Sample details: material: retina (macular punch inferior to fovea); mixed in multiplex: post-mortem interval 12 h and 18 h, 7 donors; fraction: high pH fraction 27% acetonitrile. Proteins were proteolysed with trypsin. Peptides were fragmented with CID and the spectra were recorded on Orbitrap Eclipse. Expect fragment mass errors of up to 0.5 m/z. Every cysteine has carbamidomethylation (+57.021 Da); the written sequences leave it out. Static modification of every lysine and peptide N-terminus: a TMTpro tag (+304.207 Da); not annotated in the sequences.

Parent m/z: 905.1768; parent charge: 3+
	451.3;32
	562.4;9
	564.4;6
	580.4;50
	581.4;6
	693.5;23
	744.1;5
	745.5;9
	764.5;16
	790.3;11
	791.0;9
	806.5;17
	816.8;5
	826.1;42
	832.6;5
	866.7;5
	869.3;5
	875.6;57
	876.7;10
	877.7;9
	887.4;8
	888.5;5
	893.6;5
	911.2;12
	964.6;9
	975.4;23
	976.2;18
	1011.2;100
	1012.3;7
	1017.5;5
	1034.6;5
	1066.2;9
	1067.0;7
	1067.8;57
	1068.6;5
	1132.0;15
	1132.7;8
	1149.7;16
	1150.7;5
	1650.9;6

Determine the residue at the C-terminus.
Lysine [K].

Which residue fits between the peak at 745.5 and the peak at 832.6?
gap=87.1; residue=serine (S); residue mass=87.0

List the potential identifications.
TILLSTTDPADFAVAEALEK - almost certain

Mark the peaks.
y1+	451.3
y2-H2O+	562.4
y2+	580.4
y2+ isotope	581.4
y3+	693.5
b4+	745.5
y4+	764.5
b12++	790.3
b13-H2O++	816.8
b13++	826.1
b5+	832.6
b14-H2O++	866.7
b14++	875.6
y5+	893.6
b15++	911.2
y6+	964.6
b16++	975.4
b17++	1011.2
b7+	1034.6
b18++	1067.8
b19++	1132.0
b8+	1149.7
b8+ isotope	1150.7
b13+	1650.9

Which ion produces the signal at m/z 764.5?
m/z 764.5 is assigned as y4+, that is, the last 4 residues (ALEK), charge 1+.

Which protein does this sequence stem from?
Afadin (AFDN, P55196), residues 265 to 284.